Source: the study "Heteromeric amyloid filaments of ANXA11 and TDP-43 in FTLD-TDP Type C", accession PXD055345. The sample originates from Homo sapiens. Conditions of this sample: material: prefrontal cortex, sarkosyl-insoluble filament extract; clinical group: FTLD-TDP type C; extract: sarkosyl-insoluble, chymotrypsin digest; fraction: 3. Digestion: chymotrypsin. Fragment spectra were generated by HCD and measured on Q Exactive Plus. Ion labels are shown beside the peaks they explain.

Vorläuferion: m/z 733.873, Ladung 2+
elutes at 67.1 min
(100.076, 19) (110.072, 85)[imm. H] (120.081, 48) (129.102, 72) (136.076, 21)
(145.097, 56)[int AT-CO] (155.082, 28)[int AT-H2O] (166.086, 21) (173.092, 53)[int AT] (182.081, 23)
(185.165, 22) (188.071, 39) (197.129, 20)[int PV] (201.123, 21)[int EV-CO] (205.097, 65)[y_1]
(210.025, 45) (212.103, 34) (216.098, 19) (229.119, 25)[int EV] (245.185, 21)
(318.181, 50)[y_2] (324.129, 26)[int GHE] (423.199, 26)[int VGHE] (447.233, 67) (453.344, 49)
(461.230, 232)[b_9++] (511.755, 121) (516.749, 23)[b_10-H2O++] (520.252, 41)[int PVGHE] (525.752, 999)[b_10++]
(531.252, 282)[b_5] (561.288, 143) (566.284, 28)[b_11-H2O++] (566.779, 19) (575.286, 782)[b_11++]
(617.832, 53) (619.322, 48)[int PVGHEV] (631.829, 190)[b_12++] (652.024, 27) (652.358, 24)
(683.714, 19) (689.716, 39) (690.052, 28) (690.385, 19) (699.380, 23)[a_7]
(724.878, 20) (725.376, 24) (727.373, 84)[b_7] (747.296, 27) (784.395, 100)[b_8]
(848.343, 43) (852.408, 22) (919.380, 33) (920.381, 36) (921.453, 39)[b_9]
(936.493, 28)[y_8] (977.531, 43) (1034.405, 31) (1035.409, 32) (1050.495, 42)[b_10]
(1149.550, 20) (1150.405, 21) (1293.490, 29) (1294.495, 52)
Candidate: RSATDPVGHEVIW (high, 99%)
PTMs: none
Molecular formula: C65H99N19O20
Monoisotopic mass: 1465.7314 Da
Share of listed intensity explained: 70%
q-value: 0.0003
From protein: F-box only protein 41 (FBXO41, Q8TF61)
Position in protein: 692-704
Order taken from the database: R1-D5, P6-V7